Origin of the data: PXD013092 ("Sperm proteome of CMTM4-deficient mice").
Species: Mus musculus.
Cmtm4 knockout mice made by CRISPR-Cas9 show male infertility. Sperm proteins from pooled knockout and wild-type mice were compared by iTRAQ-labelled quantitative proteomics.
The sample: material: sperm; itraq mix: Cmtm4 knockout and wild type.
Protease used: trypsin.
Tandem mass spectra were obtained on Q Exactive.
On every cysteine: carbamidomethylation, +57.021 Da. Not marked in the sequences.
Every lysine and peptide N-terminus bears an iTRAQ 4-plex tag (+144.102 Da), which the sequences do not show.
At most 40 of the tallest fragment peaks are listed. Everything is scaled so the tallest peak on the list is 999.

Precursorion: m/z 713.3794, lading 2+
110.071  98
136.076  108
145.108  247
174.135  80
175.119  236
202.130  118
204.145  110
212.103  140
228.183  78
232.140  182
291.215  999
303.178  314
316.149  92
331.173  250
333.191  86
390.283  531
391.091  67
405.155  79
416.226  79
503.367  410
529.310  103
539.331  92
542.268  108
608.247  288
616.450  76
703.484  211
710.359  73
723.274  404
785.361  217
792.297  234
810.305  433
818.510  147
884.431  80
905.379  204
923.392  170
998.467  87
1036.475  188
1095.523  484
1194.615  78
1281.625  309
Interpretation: STCDDSIIVK
Chance of being right: 0.50
Alternatives: STCDDSILVK [0.50]
Observed mass: 1424.744 Da
Fragment annotation (first sequence): 291.22 (y1), 390.28 (y2), 503.37 (y3), 616.45 (y4), 703.48 (y5), 818.51 (y6), 1194.62 (y9), 232.14 (b1), 333.19 (b2), 608.25 (b4), 723.27 (b5), 810.31 (b6), 923.39 (b7), 1036.48 (b8), 792.30 (b6-H2O), 905.38 (b7-H2O), 204.15 (a1), 316.15 (int. DSI), 391.09 (int. CDD), 145.11 (intact tag)